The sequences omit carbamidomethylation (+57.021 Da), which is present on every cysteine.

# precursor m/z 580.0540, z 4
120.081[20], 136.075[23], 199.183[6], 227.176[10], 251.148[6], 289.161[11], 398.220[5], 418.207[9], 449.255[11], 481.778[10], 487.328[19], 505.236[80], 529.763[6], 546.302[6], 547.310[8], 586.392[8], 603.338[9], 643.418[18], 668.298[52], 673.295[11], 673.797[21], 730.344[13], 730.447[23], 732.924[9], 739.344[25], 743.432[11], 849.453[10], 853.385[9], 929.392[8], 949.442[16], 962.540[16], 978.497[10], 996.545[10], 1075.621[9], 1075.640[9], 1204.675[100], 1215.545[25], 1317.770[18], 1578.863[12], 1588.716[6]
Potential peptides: {"IIAHREEIIEIFNAYSENR": "99%"}
Modified residues: none; Chemical formula: C103H161N29O32; Monoisotopic mass: 2316.1862 Da; Precursor mass error: +0.3 ppm; Backbone bonds with an ion: 12 of 18; Protein: Phosphoinositide phospholipase C (PLCZ1, A0A8D0VXN7); Position in protein: 66-84
Identified fragments:
120.081[20] [imm. F], 136.075[23] [imm. Y], 199.183[6] [a2], 227.176[10] [b2], 251.148[6] [unknown], 289.161[11] [y2], 398.220[5] [unknown], 418.207[9] [y3], 449.255[11] [unknown], 481.778[10] [b8++], 487.328[19] [unknown], 505.236[80] [y4], 529.763[6] [unknown], 546.302[6] [unknown], 547.310[8] [unknown], 586.392[8] [unknown], 603.338[9] [unknown], 643.418[18] [unknown], 668.298[52] [y5], 673.295[11] [unknown], 673.797[21] [unknown], 730.344[13] [unknown], 730.447[23] [unknown], 732.924[9] [b12++], 739.344[25] [y6], 743.432[11] [unknown], 849.453[10] [b7], 853.385[9] [y7], 929.392[8] [unknown], 949.442[16] [unknown], 962.540[16] [b8], 978.497[10] [unknown], 996.545[10] [unknown], 1075.621[9] [b9], 1075.640[9] [unknown], 1204.675[100] [b10], 1215.545[25] [unknown], 1317.770[18] [b11], 1578.863[12] [b13], 1588.716[6] [unknown]

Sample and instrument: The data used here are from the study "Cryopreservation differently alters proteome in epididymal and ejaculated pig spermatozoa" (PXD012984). Origin (species): Sus scrofa domesticus. Sample details: material: spermatozoa. Peptides were produced with trypsin as the protease. Tandem mass spectra were obtained on TripleTOF 5600.